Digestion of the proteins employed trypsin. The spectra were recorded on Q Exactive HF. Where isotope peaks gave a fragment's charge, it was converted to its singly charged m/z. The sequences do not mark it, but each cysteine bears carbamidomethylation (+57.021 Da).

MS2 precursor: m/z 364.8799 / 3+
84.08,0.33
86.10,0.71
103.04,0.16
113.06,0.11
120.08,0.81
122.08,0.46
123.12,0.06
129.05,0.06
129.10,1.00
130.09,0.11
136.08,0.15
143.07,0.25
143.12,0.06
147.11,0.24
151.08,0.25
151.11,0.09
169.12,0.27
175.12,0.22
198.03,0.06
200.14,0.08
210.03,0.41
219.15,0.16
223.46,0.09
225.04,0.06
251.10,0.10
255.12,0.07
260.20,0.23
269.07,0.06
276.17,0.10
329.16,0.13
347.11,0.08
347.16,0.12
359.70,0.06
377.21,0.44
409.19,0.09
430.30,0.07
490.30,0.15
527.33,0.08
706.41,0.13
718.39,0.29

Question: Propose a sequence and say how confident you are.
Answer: FVKPMITTR (confident)

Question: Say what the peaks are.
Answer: 84.08 (Imm-K-NH3) | 86.10 (Imm-L/I) | 120.08 (Imm-F) | 175.12 (y(1)) | 219.15 (a(2)) | 276.17 (y(2)) | 359.70 (y(6)++) | 377.21 (y(3)) | 490.30 (y(4)) | 718.39 (y(6))

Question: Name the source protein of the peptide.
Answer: Ketol-acid reductoisomerase, mitochondrial (ILV5, P06168, Saccharomyces cerevisiae), residues 38 to 46.

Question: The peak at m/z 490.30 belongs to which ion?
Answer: The ion observed at m/z 490.30 is y(4). It represents the last 4 residues (ITTR), charge 1+.